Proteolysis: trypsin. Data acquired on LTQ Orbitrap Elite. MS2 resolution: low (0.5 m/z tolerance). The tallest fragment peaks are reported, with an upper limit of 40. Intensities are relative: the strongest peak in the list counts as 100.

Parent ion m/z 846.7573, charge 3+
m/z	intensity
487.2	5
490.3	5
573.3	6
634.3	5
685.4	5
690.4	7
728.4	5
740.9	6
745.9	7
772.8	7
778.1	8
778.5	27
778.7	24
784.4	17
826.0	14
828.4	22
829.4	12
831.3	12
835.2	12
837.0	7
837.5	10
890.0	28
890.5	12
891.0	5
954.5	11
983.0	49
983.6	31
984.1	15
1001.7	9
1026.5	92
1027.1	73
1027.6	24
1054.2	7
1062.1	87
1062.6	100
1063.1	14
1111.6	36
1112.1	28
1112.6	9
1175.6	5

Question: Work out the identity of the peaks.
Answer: 573.3 [y5], 1001.7 [y9], 690.4 [y12^2 +QHI], 740.9 [y13^2 +T], 826.0 [y15^2 +GI], 890.0 [y17^2 +AG], 954.5 [y18^2 +E], 983.0 [y19^2 +G], 1026.5 [y20^2 +S], 1062.1 [y21^2 +A], 1111.6 [y22^2 +V], 1175.6 [y23^2 +Q], 784.4 [y23^3], 487.2 [b5], 831.3 [b9]

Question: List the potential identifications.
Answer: STQVASGEAGGITQHIGAYHVETPK
Assignment confidence: near certain, 99%
Alternatives: none

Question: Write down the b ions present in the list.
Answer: b5 and b9.